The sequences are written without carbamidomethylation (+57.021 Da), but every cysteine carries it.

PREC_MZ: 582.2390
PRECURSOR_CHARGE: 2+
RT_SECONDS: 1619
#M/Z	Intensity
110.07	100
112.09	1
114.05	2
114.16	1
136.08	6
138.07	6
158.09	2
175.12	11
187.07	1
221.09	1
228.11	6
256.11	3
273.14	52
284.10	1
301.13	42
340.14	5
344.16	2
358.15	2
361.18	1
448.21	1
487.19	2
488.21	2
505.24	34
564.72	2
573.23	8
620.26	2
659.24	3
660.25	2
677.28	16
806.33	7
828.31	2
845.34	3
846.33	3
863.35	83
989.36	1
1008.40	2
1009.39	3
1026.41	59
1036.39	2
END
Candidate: HYGEGDGSGER, probability 0.99
Matched intensity: 95%
Cleavages seen: 9 of 10
Interpreted peaks: 110.07 immonium H; 863.35 y9; 1026.41 y10; 273.14 a2; 301.13 b2; 505.24 y5; 677.28 y7; 175.12 y1; 573.23 precursor-H2O++; 806.33 y8; 136.08 immonium Y; 340.14 b3-H2O; 845.34 y9-H2O; 846.33 y9-NH3; 659.24 b6; 1009.39 y10-H2O isotope; 1008.40 y10-H2O; 487.19 b4; 358.15 b3; 620.26 y6; 660.25 y7-NH3; 488.21 y5-NH3; 158.09 y1-NH3; 344.16 y3-NH3; 221.09 internal-YG; 112.09 immonium R-NH3; 448.21 y4; 187.07 internal-GE; 989.36 b10; 361.18 y3

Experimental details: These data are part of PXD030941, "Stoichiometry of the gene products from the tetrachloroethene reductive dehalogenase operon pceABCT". The material is from Dehalobacter restrictus. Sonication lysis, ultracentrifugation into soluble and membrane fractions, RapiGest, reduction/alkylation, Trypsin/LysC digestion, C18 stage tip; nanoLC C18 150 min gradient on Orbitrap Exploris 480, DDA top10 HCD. Cleavage enzyme: trypsin. Precursors were fragmented using HCD; instrument: Orbitrap Exploris 480.